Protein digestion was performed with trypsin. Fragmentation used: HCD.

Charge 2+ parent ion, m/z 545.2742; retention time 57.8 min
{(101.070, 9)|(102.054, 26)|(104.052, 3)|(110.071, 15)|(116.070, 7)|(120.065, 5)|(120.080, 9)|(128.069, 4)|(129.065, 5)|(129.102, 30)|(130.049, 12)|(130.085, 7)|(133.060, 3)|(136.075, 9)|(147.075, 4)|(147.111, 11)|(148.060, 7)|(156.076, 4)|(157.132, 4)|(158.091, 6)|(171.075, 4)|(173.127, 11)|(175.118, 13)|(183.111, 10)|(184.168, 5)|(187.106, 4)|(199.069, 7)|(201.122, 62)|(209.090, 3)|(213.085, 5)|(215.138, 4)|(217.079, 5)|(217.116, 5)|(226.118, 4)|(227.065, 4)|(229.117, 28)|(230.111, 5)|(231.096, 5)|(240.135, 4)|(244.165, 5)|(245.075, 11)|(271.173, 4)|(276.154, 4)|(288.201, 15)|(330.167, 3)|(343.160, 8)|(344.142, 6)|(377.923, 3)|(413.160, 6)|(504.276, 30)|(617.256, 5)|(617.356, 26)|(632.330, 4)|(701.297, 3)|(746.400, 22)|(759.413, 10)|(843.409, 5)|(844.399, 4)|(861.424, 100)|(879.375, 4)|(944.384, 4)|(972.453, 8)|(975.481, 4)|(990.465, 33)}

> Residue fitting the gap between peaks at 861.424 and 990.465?
A gap of 129.041 fits glutamate (E), residue mass 129.043.

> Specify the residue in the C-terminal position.
R, that is, arginine.

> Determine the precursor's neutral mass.
The m/z less the proton mass (1.00728), all multiplied by 2, is 1088.534 Da.

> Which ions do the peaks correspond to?
175.118 is y1 +R, 288.201 is y2 +L, 504.276 is y4 +SE, 617.356 is y5 +L, 746.400 is y6 +E, 861.424 is y7 +D, 990.465 is y8 +E, 229.117 is b2 +VE, 344.142 is b3 +D, 158.091 is y1-NH3, 271.173 is y2-NH3, 843.409 is y7-H2O, 844.399 is y7-NH3, 972.453 is y8-H2O, 201.122 is a2, 199.069 is int(SE-H2O), 217.079 is int(SE), 227.065 is int(ED-H2O), 245.075 is int(ED), 102.054 is immonium E

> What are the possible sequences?
VEDELSELR
ID confidence: firm